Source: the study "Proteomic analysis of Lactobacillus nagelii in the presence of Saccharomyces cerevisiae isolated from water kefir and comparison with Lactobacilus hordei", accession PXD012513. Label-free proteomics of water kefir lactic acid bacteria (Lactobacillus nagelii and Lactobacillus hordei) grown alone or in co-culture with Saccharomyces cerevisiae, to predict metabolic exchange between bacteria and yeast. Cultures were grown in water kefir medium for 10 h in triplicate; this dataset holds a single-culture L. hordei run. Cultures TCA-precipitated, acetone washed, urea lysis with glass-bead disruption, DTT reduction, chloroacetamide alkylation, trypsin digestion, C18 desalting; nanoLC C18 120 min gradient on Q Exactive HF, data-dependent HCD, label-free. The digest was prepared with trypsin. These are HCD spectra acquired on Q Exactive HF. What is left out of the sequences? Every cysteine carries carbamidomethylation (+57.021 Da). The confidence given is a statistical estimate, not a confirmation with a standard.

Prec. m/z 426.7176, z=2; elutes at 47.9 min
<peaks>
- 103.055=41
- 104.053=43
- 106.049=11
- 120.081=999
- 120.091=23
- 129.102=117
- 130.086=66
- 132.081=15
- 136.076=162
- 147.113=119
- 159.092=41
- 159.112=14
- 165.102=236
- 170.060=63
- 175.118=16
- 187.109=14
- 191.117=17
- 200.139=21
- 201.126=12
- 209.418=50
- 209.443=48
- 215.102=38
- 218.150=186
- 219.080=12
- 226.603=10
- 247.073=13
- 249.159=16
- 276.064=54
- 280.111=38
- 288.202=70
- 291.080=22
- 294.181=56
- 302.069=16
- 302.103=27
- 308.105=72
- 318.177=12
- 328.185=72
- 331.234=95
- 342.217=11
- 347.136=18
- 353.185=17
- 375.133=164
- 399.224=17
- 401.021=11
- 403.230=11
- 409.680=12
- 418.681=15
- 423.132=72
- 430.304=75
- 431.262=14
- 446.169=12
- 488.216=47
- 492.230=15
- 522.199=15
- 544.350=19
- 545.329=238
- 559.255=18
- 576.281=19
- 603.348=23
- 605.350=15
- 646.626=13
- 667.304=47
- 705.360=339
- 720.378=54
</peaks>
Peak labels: 120.081: imm. F, 129.102: y1-H2O, 130.086: y1-NH3, 147.113: y1, 187.109: int DV-CO, 200.139: y2-H2O, 201.126: y2-NH3, 215.102: int DV, 218.150: y2, 276.064: int CD, 280.111: a2, 308.105: b2, 328.185: int DVI, 331.234: y3, 353.185: y6++, 375.133: int CDV, 399.224: int DVIA, 423.132: b3, 430.304: y4, 488.216: int CDVI, 522.199: b4, 545.329: y5, 705.360: y6
Match: FCDVIAK, probability 99%
Modifications: only the fixed ones
Calculated monoisotopic mass: 851.4211 Da
Bond coverage: 6 of 6
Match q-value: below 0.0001
Neutral mass: 851.421 Da